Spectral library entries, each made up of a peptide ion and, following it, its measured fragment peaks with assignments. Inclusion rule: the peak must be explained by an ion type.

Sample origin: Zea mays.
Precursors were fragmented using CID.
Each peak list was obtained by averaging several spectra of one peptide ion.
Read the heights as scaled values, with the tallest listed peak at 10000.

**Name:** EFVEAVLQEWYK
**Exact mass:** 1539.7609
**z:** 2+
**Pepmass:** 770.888
249.119 <2537> a2
259.105 <1254> b2-H2O
277.112 <4875> b2
310.172 <1628> y2
358.168 <2595> b3-H2O
376.179 <3369> b3
447.213 <682> FVEA internal
487.209 <2017> b4-H2O
496.250 <1656> y3
505.220 <1592> b4
548.261 <1470> a5
558.248 <3118> b5-H2O
576.259 <2542> b5
607.279 <640> y4-H2O
625.290 <2484> y4
647.325 <777> a6
675.325 <2676> b6
697.845 <673> y11-NH3²⁺
736.323 <1216> y5-NH3
753.345 <5742> y5
788.411 <1578> b7
866.428 <10000> y6
965.498 <6323> y7
1036.533 <6445> y8
1165.575 <5146> y9
1264.644 <1490> y10
1265.641 <2013> y10 isotope
END
Probability correct: 0.99

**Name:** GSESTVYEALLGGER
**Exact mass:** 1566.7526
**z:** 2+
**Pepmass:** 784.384
256.087 <920> b3-H2O
361.178 <1292> y3
418.199 <3892> y4
444.159 <1731> b5-H2O
451.217 <899> STVY internal
531.281 <2786> y5
532.291 <784> y5 isotope
543.230 <3318> b6-H2O
561.245 <1844> b6
644.362 <2534> y6
715.397 <3049> y7
724.297 <598> b7
844.439 <4749> y8
1007.505 <10000> y9
1037.464 <881> b10
1038.458 <997> b10 isotope
1106.578 <2284> y10
1294.656 <608> y12
END
Probability correct: 0.99

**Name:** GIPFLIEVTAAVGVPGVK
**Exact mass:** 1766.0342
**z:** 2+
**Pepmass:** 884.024
245.127 <3079> PF internal
400.254 <6431> y4
415.228 <4915> b4
528.310 <7310> b5
556.342 <6221> y6
600.333 <3088> PFLIE internal
655.402 <4468> y7
726.443 <5049> y8
797.476 <4954> y9
798.958 <6743> y16²⁺
799.459 <10000> y16²⁺ isotope
898.521 <6372> y10
997.588 <2319> y11
998.607 <2842> y11 isotope
1126.632 <3640> y12
END
Probability correct: 0.99